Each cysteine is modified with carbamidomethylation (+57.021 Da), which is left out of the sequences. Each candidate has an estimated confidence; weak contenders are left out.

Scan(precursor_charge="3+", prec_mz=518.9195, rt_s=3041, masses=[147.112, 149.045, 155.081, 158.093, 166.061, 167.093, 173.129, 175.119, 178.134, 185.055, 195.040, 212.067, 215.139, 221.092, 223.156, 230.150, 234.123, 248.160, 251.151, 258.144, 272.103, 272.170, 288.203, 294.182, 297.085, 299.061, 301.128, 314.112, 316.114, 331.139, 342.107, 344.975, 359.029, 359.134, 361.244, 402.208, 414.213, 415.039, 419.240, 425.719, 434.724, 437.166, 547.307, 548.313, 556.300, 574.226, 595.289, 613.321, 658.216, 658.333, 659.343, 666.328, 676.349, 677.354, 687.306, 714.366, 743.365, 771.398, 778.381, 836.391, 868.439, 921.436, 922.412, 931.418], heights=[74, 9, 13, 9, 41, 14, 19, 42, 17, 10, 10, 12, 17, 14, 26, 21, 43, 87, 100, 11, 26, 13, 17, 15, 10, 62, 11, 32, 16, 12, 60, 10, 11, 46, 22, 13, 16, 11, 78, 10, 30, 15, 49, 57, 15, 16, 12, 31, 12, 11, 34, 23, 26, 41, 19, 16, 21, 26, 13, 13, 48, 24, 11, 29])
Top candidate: LHYGTDPGTGHPFR
P(correct): 99%
Not ruled out: none found
Chemical formula: C70H99N21O20
Calculated mass: 1553.7375 Da
Error: -0.5 ppm
Explained intensity: 27%
Observed mass: 1553.737 Da
Order not fixed by the main ion series: L1-H2, G4-D6, P7-G8, P12-F13
Peaks accounted for:
158.09	y1-NH3
175.12	y1
223.16	a2
251.15	b2
414.21	b3
419.24	y3
425.72	y8-H2O++
434.72	y8++
437.17	internal-YGTD
556.30	y4
613.32	y5
687.31	b6
714.37	y6
868.44	y8

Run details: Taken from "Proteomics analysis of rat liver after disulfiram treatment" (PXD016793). This sample is of Rattus norvegicus origin. Conditions of this sample: strain: Sprague-Dawley; material: liver; treatment: disulfiram; dose: 100 mg/kg body weight; medium: standard diet; time: 12 weeks. Enzyme: trypsin. Fragment spectra were generated by HCD and measured on Q Exactive.